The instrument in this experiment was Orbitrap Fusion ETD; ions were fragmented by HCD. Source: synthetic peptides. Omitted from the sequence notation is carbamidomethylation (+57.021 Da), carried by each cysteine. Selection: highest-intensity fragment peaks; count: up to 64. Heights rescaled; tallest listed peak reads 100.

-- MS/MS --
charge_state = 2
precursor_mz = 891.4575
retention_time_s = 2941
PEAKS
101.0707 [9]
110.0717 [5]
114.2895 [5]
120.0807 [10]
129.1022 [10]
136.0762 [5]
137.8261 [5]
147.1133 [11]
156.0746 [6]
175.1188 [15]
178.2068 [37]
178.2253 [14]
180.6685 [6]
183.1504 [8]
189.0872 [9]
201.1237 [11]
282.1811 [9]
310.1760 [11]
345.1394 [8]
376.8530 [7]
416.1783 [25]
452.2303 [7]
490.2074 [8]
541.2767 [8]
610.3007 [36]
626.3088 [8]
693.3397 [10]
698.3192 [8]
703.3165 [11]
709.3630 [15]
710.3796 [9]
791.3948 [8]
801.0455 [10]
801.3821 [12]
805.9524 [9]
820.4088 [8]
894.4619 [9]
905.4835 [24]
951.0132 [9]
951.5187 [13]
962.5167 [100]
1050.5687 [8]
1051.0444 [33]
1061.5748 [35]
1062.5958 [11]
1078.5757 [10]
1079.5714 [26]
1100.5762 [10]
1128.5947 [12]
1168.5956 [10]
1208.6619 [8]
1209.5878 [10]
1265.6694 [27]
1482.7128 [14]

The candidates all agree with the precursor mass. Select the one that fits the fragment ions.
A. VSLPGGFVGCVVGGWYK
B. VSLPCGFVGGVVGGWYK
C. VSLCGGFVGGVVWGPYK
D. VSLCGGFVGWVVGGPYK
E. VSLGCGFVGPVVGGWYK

E (VSLGCGFVGPVVGGWYK). Matched b and y ions per candidate: 6 for A, 7 for B, 9 for C, 9 for D and 11 for E.

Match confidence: firm
Identified fragments:
- 120.0807: Imm-F
- 129.1022: y1-H2O
- 136.0762: Imm-Y
- 147.1133: y1
- 201.1237: internal-SL
- 282.1811: b3-H2O
- 310.1760: y2
- 610.3007: y5
- 703.3165: b7-H2O
- 709.3630: y6
- 791.3948: y7-NH3
- 820.4088: b8
- 905.4835: y8
- 962.5167: y9
- 1061.5748: y10
- 1062.5958: y10 isotope
- 1208.6619: y11
- 1265.6694: y12
- 1482.7128: y14